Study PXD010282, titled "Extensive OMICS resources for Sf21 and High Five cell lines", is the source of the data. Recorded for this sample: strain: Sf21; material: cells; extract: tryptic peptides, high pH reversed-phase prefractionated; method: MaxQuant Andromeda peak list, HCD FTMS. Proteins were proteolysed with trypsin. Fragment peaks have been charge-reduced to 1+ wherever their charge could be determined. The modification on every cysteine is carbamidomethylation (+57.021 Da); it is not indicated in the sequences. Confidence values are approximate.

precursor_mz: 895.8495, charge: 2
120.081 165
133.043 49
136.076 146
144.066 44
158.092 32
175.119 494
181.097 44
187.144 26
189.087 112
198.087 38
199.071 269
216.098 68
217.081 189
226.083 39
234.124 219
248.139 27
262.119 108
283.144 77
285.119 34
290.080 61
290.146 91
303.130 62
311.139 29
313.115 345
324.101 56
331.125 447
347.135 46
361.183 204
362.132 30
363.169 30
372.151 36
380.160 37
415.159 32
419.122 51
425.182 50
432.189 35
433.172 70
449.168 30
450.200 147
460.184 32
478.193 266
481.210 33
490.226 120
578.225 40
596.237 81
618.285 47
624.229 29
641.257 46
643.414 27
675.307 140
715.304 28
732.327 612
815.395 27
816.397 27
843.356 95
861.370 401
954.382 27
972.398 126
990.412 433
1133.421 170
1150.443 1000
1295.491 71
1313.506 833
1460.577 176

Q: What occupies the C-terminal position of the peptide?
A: Arginine (R).

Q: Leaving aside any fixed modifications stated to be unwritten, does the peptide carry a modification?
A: No modifications to list.

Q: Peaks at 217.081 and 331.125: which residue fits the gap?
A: Between the peaks lies a gap of 114.044, matching asparagine (N), for which the residue mass is 114.043.

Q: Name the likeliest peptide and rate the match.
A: DTNFYCEEGGQEADR
P(correct): 99%

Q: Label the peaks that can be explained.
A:
* 120.081 = immonium F
* 133.043 = immonium C(cam)
* 136.076 = immonium Y
* 158.092 = y1-NH3
* 175.119 = y1
* 189.087 = a2
* 198.087 = int. TN-H2O
* 199.071 = b2-H2O
* 216.098 = int. TN
* 217.081 = b2
* 234.124 = int. NF-CO
* 262.119 = int. NF
* 283.144 = int. FY-CO
* 290.080 = int. CE
* 290.146 = y2
* 303.130 = a3
* 311.139 = int. FY
* 313.115 = b3-H2O
* 324.101 = int. YC
* 331.125 = b3
* 361.183 = y3
* 363.169 = int. TNF
* 372.151 = int. EGGQ
* 419.122 = int. CEE
* 425.182 = int. NFY
* 450.200 = a4
* 460.184 = b4-H2O
* 478.193 = b4
* 490.226 = y4
* 618.285 = y5
* 624.229 = b5-NH3
* 641.257 = b5
* 675.307 = y6
* 715.304 = y7-NH3
* 732.327 = y7
* 843.356 = y8-H2O
* 861.370 = y8
* 972.398 = y9-H2O
* 990.412 = y9
* 1133.421 = y10-NH3
* 1150.443 = y10
* 1295.491 = y11-H2O
* 1313.506 = y11
* 1460.577 = y12